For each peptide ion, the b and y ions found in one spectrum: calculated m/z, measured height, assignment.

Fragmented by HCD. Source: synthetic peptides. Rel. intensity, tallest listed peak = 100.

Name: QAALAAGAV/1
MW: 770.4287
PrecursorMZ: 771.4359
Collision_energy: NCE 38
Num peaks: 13
118.086 3 y_1
189.123 4 y_2
200.103 73 b_2
246.145 2 y_3
271.140 100 b_3
317.182 2 y_4
384.224 16 b_4
388.219 1 y_5
455.261 7 b_5
501.303 1 y_6
526.298 1 b_6
583.320 1 b_7
654.357 1 b_8

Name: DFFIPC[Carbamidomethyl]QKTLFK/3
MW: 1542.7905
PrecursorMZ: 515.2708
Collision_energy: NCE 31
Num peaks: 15
147.113 6 y_1
263.103 16 b_2
294.181 5 y_2
407.265 1 y_3
410.171 5 b_3
462.752 5 y_7++
508.313 1 y_4
511.279 100 y_8++
567.821 10 y_9++
636.408 2 y_5
641.355 4 y_10++
714.889 1 y_11++
764.466 5 y_6
924.497 5 y_7
1021.550 23 y_8

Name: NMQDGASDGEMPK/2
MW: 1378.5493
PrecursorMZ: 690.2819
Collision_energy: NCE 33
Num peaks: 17
147.113 20 y_1
244.166 100 y_2
246.091 35 b_2
374.149 24 b_3
375.206 37 y_3
489.176 8 b_4
504.249 4 y_4
561.270 48 y_5
567.740 4 y_11++
676.297 23 y_6
763.329 55 y_7
834.366 15 y_8
891.388 63 y_9
1005.358 2 b_10
1006.415 79 y_10
1134.473 34 y_11
1265.514 2 y_12

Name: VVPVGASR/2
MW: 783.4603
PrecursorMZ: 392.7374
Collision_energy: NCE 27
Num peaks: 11
175.119 1 y_1
199.144 10 b_2
262.151 1 y_2
293.669 100 y_6++
296.197 1 b_3
333.188 1 y_3
343.203 1 y_7++
390.210 44 y_4
489.278 17 y_5
586.331 59 y_6
685.399 1 y_7

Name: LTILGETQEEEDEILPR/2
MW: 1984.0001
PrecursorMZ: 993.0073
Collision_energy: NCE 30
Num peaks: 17
175.119 25 y_1
215.139 70 b_2
272.172 100 y_2
328.223 20 b_3
385.256 79 y_3
627.371 28 b_6
627.382 28 y_5
742.409 24 y_6
871.452 25 y_7
1000.495 36 y_8
1129.537 53 y_9
1257.596 38 y_10
1358.643 70 y_11
1487.675 33 b_13
1487.686 33 y_12
1544.708 94 y_13
1657.792 26 y_14